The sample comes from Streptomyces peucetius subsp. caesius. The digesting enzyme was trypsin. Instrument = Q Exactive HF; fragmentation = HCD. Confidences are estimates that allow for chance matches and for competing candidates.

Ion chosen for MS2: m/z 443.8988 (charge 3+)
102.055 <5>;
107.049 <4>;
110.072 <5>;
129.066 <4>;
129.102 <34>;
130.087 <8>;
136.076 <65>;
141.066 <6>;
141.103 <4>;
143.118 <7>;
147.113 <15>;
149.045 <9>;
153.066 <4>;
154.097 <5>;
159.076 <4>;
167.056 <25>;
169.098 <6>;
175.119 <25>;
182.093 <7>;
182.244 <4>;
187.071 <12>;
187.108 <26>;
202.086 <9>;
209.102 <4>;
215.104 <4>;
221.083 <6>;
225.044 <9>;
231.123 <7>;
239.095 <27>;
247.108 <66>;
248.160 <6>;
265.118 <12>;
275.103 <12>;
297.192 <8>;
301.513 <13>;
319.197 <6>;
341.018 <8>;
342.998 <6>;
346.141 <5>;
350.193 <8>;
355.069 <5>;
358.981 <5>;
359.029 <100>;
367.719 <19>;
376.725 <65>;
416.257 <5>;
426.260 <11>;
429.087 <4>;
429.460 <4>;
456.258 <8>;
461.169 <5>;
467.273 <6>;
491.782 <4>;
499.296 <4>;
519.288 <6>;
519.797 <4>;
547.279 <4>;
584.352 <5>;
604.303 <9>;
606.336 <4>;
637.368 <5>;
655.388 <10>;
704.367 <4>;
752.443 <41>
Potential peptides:
- EYADVPAKHATK	confident, 99%
Formula: C59H92N16O19; Matched intensity: 42%; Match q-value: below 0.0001; Order taken from the database: E1-Y2, A3-D4
Annotated peaks:
a1	102.055
immonium H	110.072
y1-H2O	129.102
y1-NH3	130.087
immonium Y	136.076
y1	147.113
y2	248.160
a2	265.118
b2-H2O	275.103
int PAK	297.192
y3	319.197
b3-H2O	346.141
y7-H2O^2	367.719
y7^2	376.725
y8^2	426.260
y4	456.258
b4-H2O	461.169
y10^2	519.288
y5	584.352
int PAKHAT	606.336
y6	655.388
y7	752.443